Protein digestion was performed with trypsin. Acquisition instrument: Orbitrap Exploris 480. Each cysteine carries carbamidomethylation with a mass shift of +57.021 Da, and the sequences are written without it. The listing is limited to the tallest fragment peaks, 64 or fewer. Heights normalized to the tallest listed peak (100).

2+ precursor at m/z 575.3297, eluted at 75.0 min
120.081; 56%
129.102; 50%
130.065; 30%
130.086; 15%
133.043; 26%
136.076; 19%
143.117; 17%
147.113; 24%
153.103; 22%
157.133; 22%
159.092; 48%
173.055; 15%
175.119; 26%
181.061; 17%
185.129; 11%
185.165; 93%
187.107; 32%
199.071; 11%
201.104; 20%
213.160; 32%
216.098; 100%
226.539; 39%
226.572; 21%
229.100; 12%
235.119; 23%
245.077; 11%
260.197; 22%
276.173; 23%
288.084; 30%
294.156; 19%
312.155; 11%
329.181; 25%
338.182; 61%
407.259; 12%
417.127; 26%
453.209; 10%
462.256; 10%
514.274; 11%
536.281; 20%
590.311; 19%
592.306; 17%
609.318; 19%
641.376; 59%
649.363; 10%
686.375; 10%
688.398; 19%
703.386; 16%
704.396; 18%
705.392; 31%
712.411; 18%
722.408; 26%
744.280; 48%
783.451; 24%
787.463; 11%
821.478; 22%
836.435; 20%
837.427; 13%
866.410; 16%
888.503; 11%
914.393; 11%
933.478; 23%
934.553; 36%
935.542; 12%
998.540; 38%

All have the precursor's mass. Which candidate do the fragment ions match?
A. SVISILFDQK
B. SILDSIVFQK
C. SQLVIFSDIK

C. b and y ions matched: 2 for A, 2 for B and 10 for C.

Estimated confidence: firm, 99%
Assignments: {"120.081": "imm(F)", "129.102": "y1-H2O", "130.086": "y1-NH3", "147.113": "y1", "199.071": "b2-NH3", "216.098": "b2", "260.197": "y2", "312.155": "b3-NH3", "329.181": "b3", "462.256": "y4", "592.306": "y5-NH3", "609.318": "y5", "688.398": "b6", "704.396": "y6-H2O", "705.392": "y6-NH3", "722.408": "y6", "821.478": "y7", "934.553": "y8"}
Likely co-fragmented peptide: GVHIEICGICMDYR, charge 3, m/z 574.93; its peaks: y1 175.119, b3 294.156, y2 338.182, y3 453.209, b5 536.281, b6 649.363, y5 744.280